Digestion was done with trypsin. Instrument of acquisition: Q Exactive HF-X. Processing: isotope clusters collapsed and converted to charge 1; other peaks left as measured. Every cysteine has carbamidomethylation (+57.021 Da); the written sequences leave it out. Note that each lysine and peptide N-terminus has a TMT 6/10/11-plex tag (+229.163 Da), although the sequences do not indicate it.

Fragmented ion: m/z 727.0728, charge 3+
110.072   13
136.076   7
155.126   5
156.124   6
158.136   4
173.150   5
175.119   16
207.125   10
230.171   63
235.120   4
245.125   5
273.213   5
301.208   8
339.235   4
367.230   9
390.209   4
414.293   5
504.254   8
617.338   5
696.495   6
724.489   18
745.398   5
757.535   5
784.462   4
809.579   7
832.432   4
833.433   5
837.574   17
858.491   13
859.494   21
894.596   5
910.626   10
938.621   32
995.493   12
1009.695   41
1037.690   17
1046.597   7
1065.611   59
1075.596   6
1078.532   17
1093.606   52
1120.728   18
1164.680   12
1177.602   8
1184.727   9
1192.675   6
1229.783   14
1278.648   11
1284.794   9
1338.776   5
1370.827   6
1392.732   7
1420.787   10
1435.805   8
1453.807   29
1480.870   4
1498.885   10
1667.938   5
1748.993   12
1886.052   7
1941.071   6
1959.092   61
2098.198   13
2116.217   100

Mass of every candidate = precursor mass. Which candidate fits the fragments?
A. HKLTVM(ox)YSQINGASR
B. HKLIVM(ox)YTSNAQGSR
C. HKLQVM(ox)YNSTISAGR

The answer is A. b and y ions matched to peaks: 13 for A, 4 for B and 5 for C.

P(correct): 99%
Interpreted peaks: immonium H = 110.072 | immonium Y = 136.076 | y1 = 175.119 | cleaved tag = 230.171 | y2-NH3 = 245.125 | a1 = 339.235 | b1 = 367.230 | y4 = 390.209 | y5 = 504.254 | y6 = 617.338 | a2 = 696.495 | b2 = 724.489 | y7 = 745.398 | a3 = 809.579 | y8 = 832.432 | b3 = 837.574 | a4 = 910.626 | b4 = 938.621 | y9 = 995.493 | a5 = 1009.695 | b5 = 1037.690 | y10-CH4SO = 1078.532 | b6-CH4SO = 1120.728 | y11-CH4SO = 1177.602 | b6 = 1184.727 | y12-CH4SO = 1278.648 | b8-CH4SO = 1370.827 | b9-CH4SO = 1498.885 | y14-CH4SO = 1748.993